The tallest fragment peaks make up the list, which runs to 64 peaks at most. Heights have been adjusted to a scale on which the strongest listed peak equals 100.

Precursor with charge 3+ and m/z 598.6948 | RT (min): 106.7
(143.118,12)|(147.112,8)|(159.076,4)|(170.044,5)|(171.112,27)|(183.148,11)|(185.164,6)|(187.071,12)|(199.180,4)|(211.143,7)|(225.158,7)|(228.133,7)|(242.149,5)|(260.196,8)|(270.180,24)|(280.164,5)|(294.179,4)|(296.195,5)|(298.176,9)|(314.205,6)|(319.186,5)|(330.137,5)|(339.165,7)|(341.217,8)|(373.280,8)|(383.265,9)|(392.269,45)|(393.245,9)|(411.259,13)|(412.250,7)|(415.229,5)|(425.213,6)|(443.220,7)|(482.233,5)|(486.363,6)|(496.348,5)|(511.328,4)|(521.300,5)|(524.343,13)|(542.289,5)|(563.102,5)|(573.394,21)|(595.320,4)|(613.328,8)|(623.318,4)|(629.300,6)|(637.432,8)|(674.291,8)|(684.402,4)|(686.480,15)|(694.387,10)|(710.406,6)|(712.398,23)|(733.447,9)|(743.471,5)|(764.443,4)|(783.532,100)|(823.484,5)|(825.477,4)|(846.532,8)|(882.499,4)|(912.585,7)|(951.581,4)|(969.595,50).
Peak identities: [(147.112, "y_1 +K"), (260.196, "y_2 +L"), (373.280, "y_3 +L"), (486.363, "y_4 +L"), (573.394, "y_5 +S"), (686.480, "y_6 +L"), (783.532, "y_7 +P"), (392.269, "y_7^2"), (969.595, "y_9 +GQ[Deamidated]"), (171.112, "b_2 +VA"), (270.180, "b_3 +V"), (383.265, "b_4 +L"), (712.398, "b_9"), (825.477, "b_10 +I"), (882.499, "b_11 +G"), (951.581, "y_9-H2O"), (694.387, "b_9-H2O"), (143.118, "a_2"), (684.402, "a_9"), (159.076, "int. AS"), (183.148, "int. PL-CO"), (187.071, "int. GQ[Deamidated]"), (211.143, "int. PL"), (228.133, "int. GGI"), (242.149, "int. LGA"), (280.164, "int. PLS-H2O"), (296.195, "int. LSL-H2O"), (298.176, "int. PLS"), (314.205, "int. LSL"), (341.217, "int. AVLG"), (411.259, "int. PLSL"), (524.343, "int. PLSLL")]
Suggested sequence: VAVLGASGGIGQ[Deamidated]PLSLLLK
Reliability: 0.99
Modifications: deamidation on Q12 | Molecular formula: C82H144N20O24 | Theoretical neutral mass: 1793.0662 Da | Explained intensity: 72% | Bond coverage: 13 of 18 | Source protein: Malate dehydrogenase, mitochondrial (MDH2, P40926)

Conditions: Species of origin: Homo sapiens. Sample conditions: strain: NB4; material: cells; medium: RPMI-1640; method: label-free nanoLC-MS/MS, Q Exactive, Top10 HCD. Protein digestion was performed with trypsin. Precursors were fragmented using HCD.